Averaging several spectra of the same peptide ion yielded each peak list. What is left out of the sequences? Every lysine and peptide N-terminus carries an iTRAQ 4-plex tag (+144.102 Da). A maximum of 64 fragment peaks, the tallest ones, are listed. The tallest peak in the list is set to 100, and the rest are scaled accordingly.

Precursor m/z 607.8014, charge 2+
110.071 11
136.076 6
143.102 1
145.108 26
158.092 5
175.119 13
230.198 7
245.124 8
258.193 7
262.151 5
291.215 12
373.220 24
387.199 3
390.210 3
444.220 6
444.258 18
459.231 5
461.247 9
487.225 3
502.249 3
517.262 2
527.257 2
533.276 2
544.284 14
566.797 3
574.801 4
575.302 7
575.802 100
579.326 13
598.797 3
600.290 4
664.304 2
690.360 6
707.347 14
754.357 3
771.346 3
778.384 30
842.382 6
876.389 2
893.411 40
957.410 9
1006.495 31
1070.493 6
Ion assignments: y1 (175.119) | y2 (262.151) | y3 (390.210) | y4 (461.247) | y6 (771.346) | y7 (842.382) | y8 (957.410) | b1 (258.193) | b2 (373.220) | b3 (444.258) | b5 (754.357) | y1-NH3 (158.092) | y2-NH3 (245.124) | y4-NH3 (444.220) | y5-CH4SO (544.284) | y6-CH4SO (707.347) | y7-CH4SO (778.384) | y8-CH4SO (893.411) | b5-CH4SO (690.360) | a1 (230.198) | p-CH4SO++ (575.802) | p-H2O++ (598.797) | Imm-Y (136.076) | cleaved tag (145.108)
First choice: IDAYM(ox)AQSR (confidence 0.99)
Elemental formula: C48[13C]3H83N14[15N]O17S; Calculated monoisotopic mass: 1213.5883 Da; Intensity explained: 76%; Order taken from the database: Y4-M5

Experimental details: The biological material was derived from Plasmodium falciparum. Peptides were fragmented with HCD.